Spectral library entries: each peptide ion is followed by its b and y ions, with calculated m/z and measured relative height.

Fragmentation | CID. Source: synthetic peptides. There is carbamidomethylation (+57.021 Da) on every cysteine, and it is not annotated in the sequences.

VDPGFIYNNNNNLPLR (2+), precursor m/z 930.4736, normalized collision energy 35
288.2030/1 (y_2)
312.1554/1 (b_3)
369.1768/1 (b_4)
385.2558/12 (y_3)
498.3398/3 (y_4)
516.2453/3 (b_5)
534.7809/1 (y_9²⁺)
612.3828/1 (y_5)
616.3126/1 (y_10²⁺)
629.3293/7 (b_6)
672.8546/1 (y_11²⁺)
726.4257/2 (y_6)
746.3888/1 (y_12²⁺)
774.8995/1 (y_13²⁺)
792.3926/5 (b_7)
823.4259/100 (y_14²⁺)
840.4686/3 (y_7)
880.9394/1 (y_15²⁺)
906.4356/2 (b_8)
954.5115/4 (y_8)
1020.4785/1 (b_9)
1068.5544/8 (y_9)
1134.5215/1 (b_10)
1231.6178/18 (y_10)
1248.5643/1 (b_11)
1344.7019/9 (y_11)
1362.6073/2 (b_12)
1475.6914/10 (b_13)
1491.7703/1 (y_12)
1548.7917/1 (y_13)
1572.7441/1 (b_14)
1645.8445/1 (y_14)
1685.8282/2 (b_15)

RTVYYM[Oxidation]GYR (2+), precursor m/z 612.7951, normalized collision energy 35
175.1190/19 (y_1)
258.1561/8 (b_2)
271.6232/1 (y_4²⁺)
338.1823/7 (y_2)
342.1792/2 (b_5²⁺)
353.1549/2 (y_5²⁺)
357.2245/18 (b_3)
395.2037/22 (y_3)
415.6969/6 (b_6²⁺)
434.6866/2 (y_6²⁺)
444.2076/7 (b_7²⁺)
484.2207/5 (y_7²⁺)
520.2878/37 (b_4)
525.7393/14 (b_8²⁺)
534.7446/4 (y_8²⁺)
542.2391/15 (y_4)
683.3511/52 (b_5)
705.3025/14 (y_5)
830.3865/50 (b_6)
868.3658/20 (y_6)
887.4080/44 (b_7)
967.4342/27 (y_7)
1050.4713/89 (b_8)
1068.4819/100 (y_8)

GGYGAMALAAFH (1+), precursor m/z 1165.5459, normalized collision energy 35
374.1823/5 (y_3)
406.1721/1 (b_5)
445.2194/24 (y_4)
537.2126/2 (b_6)
558.3035/23 (y_5)
608.2497/10 (b_7)
629.3406/14 (y_6)
721.3338/14 (b_8)
760.3810/15 (y_7)
792.3709/36 (b_9)
831.4182/5 (y_8)
863.4080/78 (b_10)
888.4396/13 (y_9)
1010.4764/100 (b_11)
1051.5029/20 (y_10)
1108.5244/2 (y_11)

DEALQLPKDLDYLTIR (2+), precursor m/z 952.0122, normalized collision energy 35
288.2030/1 (y_2)
316.1139/8 (b_3)
389.2507/1 (y_3)
429.1980/5 (b_4)
448.2478/1 (b_8²⁺)
502.3347/1 (y_4)
557.2566/3 (b_5)
562.3033/1 (b_10²⁺)
568.8192/1 (y_9²⁺)
617.3455/4 (y_10²⁺)
665.3981/30 (y_5)
670.3406/6 (b_6)
673.8876/2 (y_11²⁺)
701.3484/1 (b_12²⁺)
737.9169/3 (y_12²⁺)
767.3934/1 (b_7)
780.4250/3 (y_6)
794.4589/7 (y_13²⁺)
808.4143/1 (b_14²⁺)
829.9774/20 (y_14²⁺)
864.9564/1 (b_15²⁺)
893.5091/10 (y_7)
894.4987/15 (y_15²⁺)
1008.5360/8 (y_8)
1010.5153/4 (b_9)
1123.5994/2 (b_10)
1136.6310/3 (y_9)
1233.6837/100 (y_10)
1238.6263/17 (b_11)
1346.7678/19 (y_11)
1401.6897/1 (b_12)
1474.8264/4 (y_12)
1514.7737/1 (b_13)
1587.9105/1 (y_13)
1615.8214/1 (b_14)
1728.9054/1 (b_15)

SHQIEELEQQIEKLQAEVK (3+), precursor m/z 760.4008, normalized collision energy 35
223.6341/1 (y_4²⁺)
225.0982/10 (b_2)
246.1812/4 (y_2)
298.1454/2 (b_5²⁺)
344.2054/2 (y_6²⁺)
353.1568/12 (b_3)
375.2238/3 (y_3)
408.2529/2 (y_7²⁺)
419.2087/2 (b_7²⁺)
446.2609/4 (y_4)
466.2408/6 (b_4)
472.7742/5 (y_8²⁺)
529.3162/5 (y_9²⁺)
574.3195/6 (y_5)
593.3455/5 (y_10²⁺)
595.2834/20 (b_5)
657.3748/7 (y_11²⁺)
668.3306/6 (b_11²⁺)
687.4036/14 (y_6)
721.8961/10 (y_12²⁺)
724.3260/16 (b_6)
778.4381/7 (y_13²⁺)
796.8994/5 (b_13²⁺)
815.4985/8 (y_7)
837.4101/5 (b_7)
842.9594/5 (y_14²⁺)
853.4414/8 (b_14²⁺)
907.4807/30 (y_15²⁺)
917.4707/4 (b_15²⁺)
944.5411/12 (y_8)
964.0228/60 (y_16²⁺)
966.4527/11 (b_8)
1017.5106/26 (b_17²⁺)
1028.0520/100 (y_17²⁺)
1057.6252/5 (y_9)
1067.0448/8 (b_18²⁺)
1094.5112/4 (b_9)
1096.5815/1 (y_18²⁺)
1185.6837/3 (y_10)
1222.5698/3 (b_10)
1313.7423/1 (y_11)
1335.6539/4 (b_11)
1442.7849/1 (y_12)
1464.6965/2 (b_12)
1555.8690/1 (y_13)
1592.7915/1 (b_13)
1705.8755/1 (b_14)

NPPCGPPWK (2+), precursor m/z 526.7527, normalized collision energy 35
212.1030/10 (b_2)
264.1525/1 (y_4²⁺)
309.1557/2 (b_3)
333.1921/1 (y_2)
421.2049/100 (y_7²⁺)
430.2449/3 (y_3)
469.1864/3 (b_4)
469.7313/74 (y_8²⁺)
584.3191/10 (y_5)
623.2606/2 (b_6)
720.3134/1 (b_7)
744.3497/5 (y_6)
841.4025/67 (y_7)
906.3927/6 (b_8)
938.4553/1 (y_8)

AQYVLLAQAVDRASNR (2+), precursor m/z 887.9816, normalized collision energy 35
289.1619/3 (y_2)
363.1663/15 (b_3)
376.1939/7 (y_3)
444.7359/6 (y_8²⁺)
447.2310/47 (y_4)
462.2347/17 (b_4)
508.7652/2 (y_9²⁺)
544.2838/11 (y_10²⁺)
575.3188/10 (b_5)
600.8258/11 (y_11²⁺)
603.3322/100 (y_5)
657.3679/8 (y_12²⁺)
664.8697/2 (b_12²⁺)
688.4028/16 (b_6)
700.3882/4 (b_13²⁺)
706.9020/1 (y_13²⁺)
718.3591/6 (y_6)
743.9042/11 (b_14²⁺)
759.4399/25 (b_7)
788.4337/15 (y_14²⁺)
817.4275/5 (y_7)
852.4630/40 (y_15²⁺)
958.5356/26 (b_9)
1016.5232/6 (y_9)
1057.6040/21 (b_10)
1087.5603/5 (y_10)
1172.6310/19 (b_11)
1200.6444/5 (y_11)
1313.7284/1 (y_12)
1328.7321/10 (b_12)
1399.7692/5 (b_13)
1486.8013/6 (b_14)
1600.8442/25 (b_15)